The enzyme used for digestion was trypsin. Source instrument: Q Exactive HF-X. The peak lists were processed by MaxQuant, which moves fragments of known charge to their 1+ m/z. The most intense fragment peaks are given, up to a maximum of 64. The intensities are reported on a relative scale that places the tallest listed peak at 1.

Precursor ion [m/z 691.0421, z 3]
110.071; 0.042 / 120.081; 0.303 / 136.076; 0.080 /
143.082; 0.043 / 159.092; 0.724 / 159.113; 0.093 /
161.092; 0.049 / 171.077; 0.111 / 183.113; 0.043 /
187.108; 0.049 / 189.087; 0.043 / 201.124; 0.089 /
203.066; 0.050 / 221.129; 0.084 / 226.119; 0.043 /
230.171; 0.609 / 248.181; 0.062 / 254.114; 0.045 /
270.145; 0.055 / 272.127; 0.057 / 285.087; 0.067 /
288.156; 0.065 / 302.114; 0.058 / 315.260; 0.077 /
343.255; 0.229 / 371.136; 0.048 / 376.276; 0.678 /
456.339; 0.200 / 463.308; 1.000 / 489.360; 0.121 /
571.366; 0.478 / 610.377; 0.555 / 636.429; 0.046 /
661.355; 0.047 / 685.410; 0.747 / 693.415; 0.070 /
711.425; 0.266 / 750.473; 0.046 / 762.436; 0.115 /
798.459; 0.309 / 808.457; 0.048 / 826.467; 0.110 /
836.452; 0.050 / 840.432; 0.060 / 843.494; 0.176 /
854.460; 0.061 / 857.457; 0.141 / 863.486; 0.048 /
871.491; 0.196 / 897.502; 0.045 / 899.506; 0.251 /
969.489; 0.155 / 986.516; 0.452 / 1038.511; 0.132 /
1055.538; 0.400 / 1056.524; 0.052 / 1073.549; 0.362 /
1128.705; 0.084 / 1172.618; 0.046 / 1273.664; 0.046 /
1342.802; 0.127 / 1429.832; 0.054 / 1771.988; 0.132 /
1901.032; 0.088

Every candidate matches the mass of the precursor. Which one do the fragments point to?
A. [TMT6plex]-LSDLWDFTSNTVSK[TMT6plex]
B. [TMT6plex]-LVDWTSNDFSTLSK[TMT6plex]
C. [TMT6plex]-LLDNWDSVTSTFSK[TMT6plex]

C fits best.

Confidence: 0.99
Labelled peaks: 376.276 y1; 463.308 y2; 610.377 y3; 711.425 y4; 798.459 y5; 899.506 y6; 343.255 b1; 456.339 b2; 571.366 b3; 685.410 b4; 871.491 b5; 986.516 b6; 1073.549 b7; 1172.618 b8; 1273.664 b9; 693.415 y4-H2O; 854.460 b5-NH3; 969.489 b6-NH3; 1055.538 b7-H2O; 1056.524 b7-NH3; 315.260 a1; 843.494 a5; 159.113 internal SV-CO; 161.092 internal TS-CO; 171.077 internal TS-H2O; 183.113 internal VT-H2O; 187.108 internal SV; 189.087 internal TS; 201.124 internal VT; 203.066 internal DS; 270.145 internal SVT-H2O; 288.156 internal SVT; 302.114 internal WD; 120.081 imm F; 159.092 imm W; 230.171 whole tag